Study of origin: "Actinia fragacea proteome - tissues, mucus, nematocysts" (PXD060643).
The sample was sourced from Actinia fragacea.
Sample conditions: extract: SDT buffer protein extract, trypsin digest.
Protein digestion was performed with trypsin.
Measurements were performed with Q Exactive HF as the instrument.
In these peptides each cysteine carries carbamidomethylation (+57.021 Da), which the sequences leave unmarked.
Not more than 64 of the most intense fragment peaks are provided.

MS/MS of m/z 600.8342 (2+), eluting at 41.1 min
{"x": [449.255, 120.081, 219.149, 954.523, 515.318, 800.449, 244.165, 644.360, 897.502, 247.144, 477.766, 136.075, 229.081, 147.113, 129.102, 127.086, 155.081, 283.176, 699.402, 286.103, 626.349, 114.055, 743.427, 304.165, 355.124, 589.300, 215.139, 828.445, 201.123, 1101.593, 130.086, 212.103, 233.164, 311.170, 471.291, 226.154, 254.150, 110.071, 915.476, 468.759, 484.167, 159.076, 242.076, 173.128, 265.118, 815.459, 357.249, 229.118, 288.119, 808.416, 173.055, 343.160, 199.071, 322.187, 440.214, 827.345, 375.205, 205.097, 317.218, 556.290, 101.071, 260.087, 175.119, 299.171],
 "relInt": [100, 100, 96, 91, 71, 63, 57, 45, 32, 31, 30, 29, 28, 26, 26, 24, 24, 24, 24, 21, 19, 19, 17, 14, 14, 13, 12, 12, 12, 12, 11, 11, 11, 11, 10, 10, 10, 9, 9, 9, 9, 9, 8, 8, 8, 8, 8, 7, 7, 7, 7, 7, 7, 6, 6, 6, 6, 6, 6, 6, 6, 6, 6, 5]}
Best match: VFGPGVEPTGLK - 99%
Chemical formula: C56H89N13O16
Calculated monoisotopic mass: 1199.6550 Da
Bonds covered: 9 of 11
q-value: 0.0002
From protein: Filamin-A-like (LOC116305872, A0A6P8IWE9)
Neutral mass: 1199.654 Da
Order not fixed by the main ion series: P8-T9, G10-L11
Interpreted peaks: 147.113 y1 +K | 317.218 y3 +GL | 515.318 y5 +PT | 644.360 y6 +E | 743.427 y7 +V | 800.449 y8 +G | 897.502 y9 +P | 449.255 y9(2+) | 954.523 y10 +G | 477.766 y10(2+) | 1101.593 y11 +F | 247.144 b2 +VF | 304.165 b3 +G | 129.102 y1-H2O | 130.086 y1-NH3 | 626.349 y6-H2O | 468.759 y10-H2O(2+) | 219.149 a2 | 127.086 int(GP-CO) | 155.081 int(GP) | 159.076 int(TG) | 201.123 int(VE-CO) | 205.097 int(FG) | 212.103 int(GPG) | 229.118 int(VE) | 254.150 int(PGV) | 311.170 int(GPGV) | 120.081 imm F